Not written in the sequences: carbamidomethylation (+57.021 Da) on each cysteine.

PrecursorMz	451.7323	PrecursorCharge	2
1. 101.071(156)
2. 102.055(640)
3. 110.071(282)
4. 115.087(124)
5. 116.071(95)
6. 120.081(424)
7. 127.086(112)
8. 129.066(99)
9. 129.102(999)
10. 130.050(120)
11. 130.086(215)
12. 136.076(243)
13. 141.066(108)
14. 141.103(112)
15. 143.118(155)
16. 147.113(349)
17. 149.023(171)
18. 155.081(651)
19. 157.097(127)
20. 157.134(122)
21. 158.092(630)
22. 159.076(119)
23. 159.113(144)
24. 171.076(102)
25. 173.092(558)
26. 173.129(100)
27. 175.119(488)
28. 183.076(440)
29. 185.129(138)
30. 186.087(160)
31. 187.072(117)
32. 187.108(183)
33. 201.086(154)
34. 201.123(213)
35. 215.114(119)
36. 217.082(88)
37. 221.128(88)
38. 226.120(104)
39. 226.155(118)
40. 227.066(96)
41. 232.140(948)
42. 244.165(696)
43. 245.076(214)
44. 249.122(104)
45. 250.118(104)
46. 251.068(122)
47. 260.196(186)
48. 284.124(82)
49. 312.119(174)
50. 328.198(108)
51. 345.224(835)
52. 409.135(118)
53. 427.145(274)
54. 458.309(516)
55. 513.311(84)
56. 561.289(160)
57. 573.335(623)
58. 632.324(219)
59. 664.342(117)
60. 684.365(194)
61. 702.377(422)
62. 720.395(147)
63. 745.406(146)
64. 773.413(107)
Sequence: EAEDLLGR [99%]
Theoretical neutral mass: 901.4505 Da
Mass error: -0.5 ppm
Matched intensity: 47%
Backbone bonds with an ion: 7 of 7
Protein: Uncharacterized protein (D9Q98_010144, A0A9D4YWD8)
Protein positions: 267-274
Stretches of unproven order: none
Fragment annotation:
102.055  a1
158.092  y1-17
173.092  a2
175.119  y1
183.076  b2-18
201.086  b2
215.114  y2-17
217.082  int. ED-28
227.066  int. ED-18
232.140  y2
245.076  int. ED
312.119  b3-18
328.198  y3-17
345.224  y3
427.145  b4-18
458.309  y4
573.335  y5
684.365  y6-18
702.377  y6
773.413  y7

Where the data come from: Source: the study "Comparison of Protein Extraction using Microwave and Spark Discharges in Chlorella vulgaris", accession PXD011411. The biological source of the sample is Chlorella vulgaris. Recorded for this sample: material: whole cells; treatment: spark discharge; extract: pellet; time: directly processed. The protein sample was treated with trypsin for digestion. The measurements used Q Exactive as the mass spectrometer and HCD for fragmentation.